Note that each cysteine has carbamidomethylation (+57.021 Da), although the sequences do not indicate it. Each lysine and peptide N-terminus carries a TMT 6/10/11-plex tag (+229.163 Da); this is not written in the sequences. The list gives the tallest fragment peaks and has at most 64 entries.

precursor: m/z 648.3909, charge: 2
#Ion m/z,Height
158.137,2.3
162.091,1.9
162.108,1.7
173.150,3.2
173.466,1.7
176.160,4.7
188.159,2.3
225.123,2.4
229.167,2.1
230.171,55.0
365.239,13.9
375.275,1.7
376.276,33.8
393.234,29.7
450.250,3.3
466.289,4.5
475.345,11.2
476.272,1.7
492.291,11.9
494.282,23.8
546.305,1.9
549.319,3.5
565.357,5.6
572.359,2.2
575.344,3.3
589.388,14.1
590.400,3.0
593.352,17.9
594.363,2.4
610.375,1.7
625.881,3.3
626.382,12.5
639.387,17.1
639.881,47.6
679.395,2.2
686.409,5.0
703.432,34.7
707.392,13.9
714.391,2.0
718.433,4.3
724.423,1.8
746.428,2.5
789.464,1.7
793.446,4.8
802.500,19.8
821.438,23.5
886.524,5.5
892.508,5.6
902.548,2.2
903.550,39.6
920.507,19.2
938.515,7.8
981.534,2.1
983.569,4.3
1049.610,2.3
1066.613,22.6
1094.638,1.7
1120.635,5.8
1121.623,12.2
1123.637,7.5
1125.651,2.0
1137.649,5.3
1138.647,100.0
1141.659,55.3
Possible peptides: {"YTVNNVK": 0.99}
Calculated mass: 1294.7651 Da
Precursor error: +1.7 ppm
Cleavages seen: 6 of 6
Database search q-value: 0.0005
Organism: Chlamydomonas reinhardtii
Observed mass: 1294.767 Da
Residues the ladder does not order: none
Matched peaks: {"230.17": "intact tag", "365.24": "a1", "376.28": "y1", "393.23": "b1", "466.29": "a2", "475.35": "y2", "476.27": "b2-H2O", "494.28": "b2", "565.36": "a3", "572.36": "y3-NH3", "575.34": "b3-H2O", "589.39": "y3", "593.35": "b3", "639.39": "prec-H2O^2+", "639.88": "prec-NH3^2+", "679.40": "a4", "686.41": "y4-NH3", "703.43": "y4", "707.39": "b4", "793.45": "a5", "802.50": "y5", "821.44": "b5", "886.52": "y6-NH3", "892.51": "a6", "903.55": "y6", "920.51": "b6"}

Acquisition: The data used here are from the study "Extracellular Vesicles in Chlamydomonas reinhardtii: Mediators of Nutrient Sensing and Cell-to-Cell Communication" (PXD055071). The sample analysed here came from Chlamydomonas reinhardtii. Conditions of this sample: material: extracellular vesicles from culture medium. Proteins were proteolysed with trypsin. Recorded with HCD fragmentation (instrument: Orbitrap Fusion).